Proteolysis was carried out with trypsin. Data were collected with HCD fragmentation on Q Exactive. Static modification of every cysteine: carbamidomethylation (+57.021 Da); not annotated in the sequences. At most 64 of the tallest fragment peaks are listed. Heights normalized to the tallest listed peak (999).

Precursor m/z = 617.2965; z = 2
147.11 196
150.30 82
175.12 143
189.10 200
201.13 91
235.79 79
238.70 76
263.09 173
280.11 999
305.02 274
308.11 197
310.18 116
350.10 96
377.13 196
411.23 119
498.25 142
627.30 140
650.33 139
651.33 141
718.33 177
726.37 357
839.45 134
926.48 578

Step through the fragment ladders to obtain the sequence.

Precursor (2+) at m/z 617.2965: neutral mass 1232.578 Da.

y ladder as read from the C-terminus, with water plus a proton (19.018) as the base:
y1 147.11: +128.09 = K
y2 310.18: +163.07 = Y
y3 411.23: +101.05 = T
y4 498.25: +87.02 = S
y5 627.30: +129.05 = E
y6 726.37: +99.07 = V
y7 839.45: +113.08 = L/I
y8 926.48: +87.03 = S
Subtracting the last y ion from MH+: 307.11 = a gap consistent with C(+57.02) + F

Together the steps give <gap 307.11>SLVESTYK, with each open stretch written as its mass. L = Leu or Ile.

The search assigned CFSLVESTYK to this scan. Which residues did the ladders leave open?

The gap of 307.11 is C[Carbamidomethyl]F, calculated 307.099.
Whole peptide: calculated 1232.575 Da, measured 1232.578.

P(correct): 99%
Interpreted peaks: 280.11 a2, 926.48 y8, 726.37 y6, 308.11 b2, 377.13 b3-H2O, 147.11 y1, 718.33 b6-H2O, 498.25 y4, 627.30 y5, 839.45 y7, 411.23 y3, 310.18 y2, 201.13 int SL